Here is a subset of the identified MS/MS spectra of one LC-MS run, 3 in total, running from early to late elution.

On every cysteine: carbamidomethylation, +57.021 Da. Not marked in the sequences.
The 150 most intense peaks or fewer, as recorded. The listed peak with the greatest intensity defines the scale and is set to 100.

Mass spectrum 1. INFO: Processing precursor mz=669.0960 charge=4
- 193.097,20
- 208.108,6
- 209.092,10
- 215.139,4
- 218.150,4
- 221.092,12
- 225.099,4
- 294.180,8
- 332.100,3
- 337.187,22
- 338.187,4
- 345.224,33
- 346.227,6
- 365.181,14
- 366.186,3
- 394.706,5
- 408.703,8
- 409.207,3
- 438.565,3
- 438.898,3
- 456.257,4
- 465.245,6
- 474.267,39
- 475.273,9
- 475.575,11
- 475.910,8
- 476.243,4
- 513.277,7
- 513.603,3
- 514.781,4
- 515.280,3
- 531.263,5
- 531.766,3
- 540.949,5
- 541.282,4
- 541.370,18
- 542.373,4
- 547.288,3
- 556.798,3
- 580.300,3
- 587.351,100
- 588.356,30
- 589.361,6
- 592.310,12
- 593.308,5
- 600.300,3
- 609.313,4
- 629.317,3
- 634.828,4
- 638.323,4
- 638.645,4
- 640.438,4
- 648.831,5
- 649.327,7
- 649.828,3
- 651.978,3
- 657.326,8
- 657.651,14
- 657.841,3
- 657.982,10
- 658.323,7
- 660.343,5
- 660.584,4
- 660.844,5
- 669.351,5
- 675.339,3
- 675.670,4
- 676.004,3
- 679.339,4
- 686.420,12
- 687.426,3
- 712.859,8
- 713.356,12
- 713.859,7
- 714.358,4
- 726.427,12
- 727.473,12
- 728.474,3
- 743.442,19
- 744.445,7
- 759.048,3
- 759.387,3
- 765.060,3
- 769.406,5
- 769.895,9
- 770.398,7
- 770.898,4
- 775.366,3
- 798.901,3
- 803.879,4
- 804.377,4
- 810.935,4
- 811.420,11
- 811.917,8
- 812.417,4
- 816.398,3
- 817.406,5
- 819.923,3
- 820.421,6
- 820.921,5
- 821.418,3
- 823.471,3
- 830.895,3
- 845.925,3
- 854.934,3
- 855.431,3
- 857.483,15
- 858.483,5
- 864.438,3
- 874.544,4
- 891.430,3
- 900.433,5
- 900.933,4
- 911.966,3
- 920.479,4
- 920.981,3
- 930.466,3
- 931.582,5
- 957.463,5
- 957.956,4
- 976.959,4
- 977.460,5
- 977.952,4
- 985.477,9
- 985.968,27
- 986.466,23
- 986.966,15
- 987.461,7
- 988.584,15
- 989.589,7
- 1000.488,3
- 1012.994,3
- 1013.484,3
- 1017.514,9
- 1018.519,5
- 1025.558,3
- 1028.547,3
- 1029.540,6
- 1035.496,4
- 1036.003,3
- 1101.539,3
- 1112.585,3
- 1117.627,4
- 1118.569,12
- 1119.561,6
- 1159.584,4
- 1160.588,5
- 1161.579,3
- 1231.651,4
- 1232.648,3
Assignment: QPGVIDSHLVMHQLTCNGVLEGIR
Assignment confidence: 90%
Formula: C114H189N35O35S2
Precursor error: +0.8 ppm
Protein: Myosin heavy chain, muscle (PSYICH_LOCUS1747, A0A9P0CBR1)
Residues: 679-702
Organism: Psylliodes chrysocephalus
Residues the ladder does not order: Q1-H8, L9-H12, G22-R24
Labelled peaks:
- b_2-H2O, 208.11
- b_2-NH3, 209.09
- int(LT), 215.14
- int(SH), 225.10
- y_5²⁺, 294.18
- int(CNG), 332.10
- y_3, 345.22
- y_3 isotope, 346.23
- b_4-NH3, 365.18
- b_4-NH3 isotope, 366.19
- b_8-H2O²⁺, 408.70
- b_8-H2O²⁺ isotope, 409.21
- y_4-H2O, 456.26
- b_9-H2O²⁺, 465.25
- y_4, 474.27
- y_4 isotope, 475.27
- b_10-H2O²⁺, 514.78
- b_10-H2O²⁺ isotope, 515.28
- b_11-H2O²⁺, 580.30
- y_5, 587.35
- y_5 isotope, 588.36
- y_5 2nd isotope, 589.36
- b_6-H2O, 592.31
- b_6-H2O isotope, 593.31
- b_12-H2O²⁺, 648.83
- b_12-NH3²⁺, 649.33
- b_12-NH3²⁺ isotope, 649.83
- b_12²⁺, 657.84
- b_7-H2O, 679.34
- y_6, 686.42
- y_6 isotope, 687.43
- b_13-H2O²⁺, 712.86
- b_13-NH3²⁺, 713.36
- b_13-NH3²⁺ isotope, 713.86
- b_13-NH3²⁺ 2nd isotope, 714.36
- y_7, 743.44
- y_7 isotope, 744.45
- b_14-H2O²⁺, 769.41
- b_14-NH3²⁺, 769.90
- b_14-NH3²⁺ isotope, 770.40
- b_14-NH3²⁺ 2nd isotope, 770.90
- b_8-H2O, 816.40
- b_15-H2O²⁺, 819.92
- b_15-NH3²⁺, 820.42
- b_15-NH3²⁺ isotope, 820.92
- b_15-NH3²⁺ 2nd isotope, 821.42
- y_15-H2O²⁺, 854.93
- y_15-H2O²⁺ isotope, 855.43
- y_8, 857.48
- y_8 isotope, 858.48
- b_16-NH3²⁺, 900.43
- b_16-NH3²⁺ isotope, 900.93
- y_16-NH3²⁺, 911.97
- y_16²⁺, 920.48
- y_16²⁺ isotope, 920.98
- b_9-NH3, 930.47
- b_17-NH3²⁺, 957.46
- b_17-NH3²⁺ isotope, 957.96
- b_18-H2O²⁺, 985.48
- b_18-NH3²⁺, 985.97
- b_18-NH3²⁺ isotope, 986.47
- b_18-NH3²⁺ 2nd isotope, 986.97
- b_18-NH3²⁺ 3rd isotope, 987.46
- y_9-NH3, 1000.49
- y_9, 1017.51
- y_9 isotope, 1018.52
- b_10-H2O, 1028.55
- b_10-NH3, 1029.54
- b_19-NH3²⁺, 1035.50
- b_19-NH3²⁺ isotope, 1036.00
- y_10-NH3, 1101.54
- y_10, 1118.57
- b_11-H2O, 1159.58
- b_11-H2O isotope, 1160.59
- y_11, 1231.65
- y_11 isotope, 1232.65

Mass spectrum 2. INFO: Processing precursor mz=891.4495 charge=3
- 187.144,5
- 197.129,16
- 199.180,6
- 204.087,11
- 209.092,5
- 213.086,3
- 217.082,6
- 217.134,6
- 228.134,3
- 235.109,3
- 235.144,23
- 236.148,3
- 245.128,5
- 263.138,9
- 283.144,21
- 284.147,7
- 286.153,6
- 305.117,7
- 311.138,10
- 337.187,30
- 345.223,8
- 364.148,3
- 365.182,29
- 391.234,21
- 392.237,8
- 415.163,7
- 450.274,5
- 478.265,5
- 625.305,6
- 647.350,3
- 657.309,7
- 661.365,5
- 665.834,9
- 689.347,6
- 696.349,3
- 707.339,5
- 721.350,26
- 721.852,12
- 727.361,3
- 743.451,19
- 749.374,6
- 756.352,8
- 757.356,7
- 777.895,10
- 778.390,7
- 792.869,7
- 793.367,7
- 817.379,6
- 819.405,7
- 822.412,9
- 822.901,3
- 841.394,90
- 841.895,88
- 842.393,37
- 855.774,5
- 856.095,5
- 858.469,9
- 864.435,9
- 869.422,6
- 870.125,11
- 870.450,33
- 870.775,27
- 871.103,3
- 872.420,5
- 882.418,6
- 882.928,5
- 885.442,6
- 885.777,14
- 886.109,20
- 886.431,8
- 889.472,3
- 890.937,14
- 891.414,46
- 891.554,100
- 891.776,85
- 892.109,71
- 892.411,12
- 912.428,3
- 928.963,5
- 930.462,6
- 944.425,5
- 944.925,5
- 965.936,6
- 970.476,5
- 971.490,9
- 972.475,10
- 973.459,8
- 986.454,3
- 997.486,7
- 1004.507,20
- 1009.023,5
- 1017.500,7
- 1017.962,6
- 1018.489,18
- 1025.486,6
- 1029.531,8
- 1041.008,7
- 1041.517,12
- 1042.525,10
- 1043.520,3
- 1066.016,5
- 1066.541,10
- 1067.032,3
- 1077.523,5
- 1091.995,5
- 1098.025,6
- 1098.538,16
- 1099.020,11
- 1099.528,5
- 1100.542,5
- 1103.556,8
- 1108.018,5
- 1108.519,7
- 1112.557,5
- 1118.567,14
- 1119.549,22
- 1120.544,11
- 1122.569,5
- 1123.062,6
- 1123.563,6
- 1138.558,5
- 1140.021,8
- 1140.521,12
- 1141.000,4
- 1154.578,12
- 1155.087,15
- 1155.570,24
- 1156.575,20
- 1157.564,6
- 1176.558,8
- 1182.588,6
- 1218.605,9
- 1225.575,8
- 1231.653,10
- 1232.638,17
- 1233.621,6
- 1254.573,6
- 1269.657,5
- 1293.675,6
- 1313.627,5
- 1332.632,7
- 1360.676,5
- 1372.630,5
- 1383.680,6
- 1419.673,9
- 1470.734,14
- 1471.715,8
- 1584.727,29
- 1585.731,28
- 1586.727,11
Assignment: (-17.03)-QPGVIDSHLVM(+15.99)HQLTCNGVLEGIR
Assignment confidence: 99%
Formula: C114H186N34O36S2
Precursor error: +2.1 ppm
Protein: Myosin heavy chain, muscle (PSYICH_LOCUS1747, A0A9P0CBR1)
Residues: 679-702
Organism: Psylliodes chrysocephalus
Residues the ladder does not order: Q1-P2, G3-V4, D6-H8, C16-N17, G18-E21, G22-R24
Labelled peaks:
- b_2, 209.09
- a_4, 337.19
- y_3, 345.22
- b_4, 365.18
- b_5, 478.27
- b_12²⁺, 657.31
- b_13²⁺, 721.35
- b_13²⁺ isotope, 721.85
- y_7, 743.45
- b_14²⁺, 777.90
- b_14²⁺ isotope, 778.39
- b_8, 817.38
- b_15-H2O²⁺, 819.41
- y_14²⁺, 822.41
- p-H2O³⁺, 885.44
- p-NH3³⁺, 885.78
- p-NH3³⁺ isotope, 886.11
- b_9, 930.46
- y_9, 1017.50
- b_10, 1029.53
- y_19²⁺, 1098.03
- y_10, 1118.57
- y_20²⁺, 1154.58
- y_20²⁺ isotope, 1155.09
- b_21-H2O²⁺, 1155.57
- b_11, 1176.56
- y_11, 1231.65
- y_22²⁺, 1232.64
- b_12, 1313.63

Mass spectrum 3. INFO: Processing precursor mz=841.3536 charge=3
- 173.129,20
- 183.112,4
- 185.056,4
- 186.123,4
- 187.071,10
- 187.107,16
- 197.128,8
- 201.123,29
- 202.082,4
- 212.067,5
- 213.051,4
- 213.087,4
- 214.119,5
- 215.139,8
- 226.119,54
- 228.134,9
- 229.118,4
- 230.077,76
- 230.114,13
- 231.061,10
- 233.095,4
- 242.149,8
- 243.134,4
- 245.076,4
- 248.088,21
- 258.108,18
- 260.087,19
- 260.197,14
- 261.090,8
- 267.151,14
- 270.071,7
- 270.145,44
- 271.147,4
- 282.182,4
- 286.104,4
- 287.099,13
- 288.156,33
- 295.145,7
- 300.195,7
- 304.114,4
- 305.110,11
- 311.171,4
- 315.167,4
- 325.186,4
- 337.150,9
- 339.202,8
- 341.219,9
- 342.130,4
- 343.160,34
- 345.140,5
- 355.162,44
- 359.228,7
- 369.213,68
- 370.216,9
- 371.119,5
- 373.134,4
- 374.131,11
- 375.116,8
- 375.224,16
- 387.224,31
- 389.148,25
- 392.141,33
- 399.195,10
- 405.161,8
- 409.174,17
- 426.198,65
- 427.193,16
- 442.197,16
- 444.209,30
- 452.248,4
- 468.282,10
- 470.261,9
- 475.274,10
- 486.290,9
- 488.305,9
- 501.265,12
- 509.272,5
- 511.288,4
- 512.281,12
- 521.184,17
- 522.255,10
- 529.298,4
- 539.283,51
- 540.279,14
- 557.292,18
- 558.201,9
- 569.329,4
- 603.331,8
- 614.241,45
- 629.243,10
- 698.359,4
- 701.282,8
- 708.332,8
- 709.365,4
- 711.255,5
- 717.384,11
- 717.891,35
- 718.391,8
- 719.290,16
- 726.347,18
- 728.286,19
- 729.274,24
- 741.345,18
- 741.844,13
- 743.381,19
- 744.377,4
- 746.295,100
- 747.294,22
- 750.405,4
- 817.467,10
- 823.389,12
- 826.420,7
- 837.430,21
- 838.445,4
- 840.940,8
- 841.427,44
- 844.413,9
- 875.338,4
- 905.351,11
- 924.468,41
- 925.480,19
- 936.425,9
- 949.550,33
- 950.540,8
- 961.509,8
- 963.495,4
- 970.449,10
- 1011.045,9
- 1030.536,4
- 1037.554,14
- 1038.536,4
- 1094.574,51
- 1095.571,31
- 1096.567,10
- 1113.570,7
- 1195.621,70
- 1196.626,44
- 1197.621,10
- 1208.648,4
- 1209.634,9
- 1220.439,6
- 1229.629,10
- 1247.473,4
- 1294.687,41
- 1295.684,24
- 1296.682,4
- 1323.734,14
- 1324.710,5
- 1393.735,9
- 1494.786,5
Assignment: DNLTLWTSDTQGEADEPQESGDN
Assignment confidence: 99%
Formula: C102H152N28O47
Precursor error: +1.0 ppm
Protein: 14-3-3 protein zeta (PSYICH_LOCUS4650, A0A9P0G654)
Residues: 226-248
Organism: Psylliodes chrysocephalus
Residues the ladder does not order: D1-N2, W6-T7, S8-Q11, G12-D15, P17-Q18, D22-N23
Labelled peaks:
- a_2, 202.08
- b_2-H2O, 212.07
- b_2-NH3, 213.05
- b_2, 230.08
- y_2-NH3, 231.06
- y_2, 248.09
- int(GEA), 258.11
- int(SGD), 260.09
- int(SGD) isotope, 261.09
- int(TSD-H2O), 286.10
- y_3-H2O, 287.10
- int(TSD), 304.11
- y_3, 305.11
- a_3, 315.17
- int(EPQ-H2O), 337.15
- int(DEP), 342.13
- b_3, 343.16
- int(DTQ), 345.14
- int(EPQ), 355.16
- int(GEAD), 373.13
- y_4-H2O, 374.13
- y_4-NH3, 375.12
- y_4, 392.14
- int(TSDT), 405.16
- b_4-H2O, 426.20
- int(PQES), 442.20
- b_4, 444.21
- y_5, 521.18
- a_5, 529.30
- b_5-H2O, 539.28
- b_5, 557.29
- int(PQESGD), 614.24
- b_6-NH3, 726.35
- y_7-H2O, 728.29
- y_7-NH3, 729.27
- y_7, 746.30
- y_7 isotope, 747.29
- b_7, 844.41
- y_8, 875.34
- y_12, 1247.47

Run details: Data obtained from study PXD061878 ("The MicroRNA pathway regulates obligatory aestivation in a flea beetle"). The sample analysed here came from Psylliodes chrysocephalus. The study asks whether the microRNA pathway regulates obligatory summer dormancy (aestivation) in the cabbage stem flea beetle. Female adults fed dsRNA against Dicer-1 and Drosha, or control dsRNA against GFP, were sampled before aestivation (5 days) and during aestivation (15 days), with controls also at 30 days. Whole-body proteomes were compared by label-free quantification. Sample conditions: material: whole body, adult females (pool of 4). Digestion protease: trypsin. The instrument was Q Exactive, and the fragmentation method was HCD.